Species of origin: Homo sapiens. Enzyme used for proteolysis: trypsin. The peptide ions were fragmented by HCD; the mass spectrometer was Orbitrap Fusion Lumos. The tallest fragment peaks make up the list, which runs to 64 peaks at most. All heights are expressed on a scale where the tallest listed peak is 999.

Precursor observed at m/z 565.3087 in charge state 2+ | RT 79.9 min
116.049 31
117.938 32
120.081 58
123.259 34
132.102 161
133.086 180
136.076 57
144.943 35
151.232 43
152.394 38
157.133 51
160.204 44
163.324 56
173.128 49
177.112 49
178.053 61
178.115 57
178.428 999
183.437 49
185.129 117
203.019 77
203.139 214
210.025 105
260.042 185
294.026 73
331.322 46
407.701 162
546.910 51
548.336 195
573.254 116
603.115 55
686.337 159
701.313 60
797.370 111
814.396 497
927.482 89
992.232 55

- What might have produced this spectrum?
  ITENDIQIAL (prob. 99%)

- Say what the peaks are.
  814.396 (b7), 203.139 (y2), 132.102 (y1), 686.337 (b6), 185.129 (y2-H2O), 573.254 (b5), 797.370 (b7-NH3), 927.482 (b8)

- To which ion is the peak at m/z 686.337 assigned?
  You are looking at b6 at m/z 686.337, which corresponds to the first 6 residues (ITENDI), charge 1+.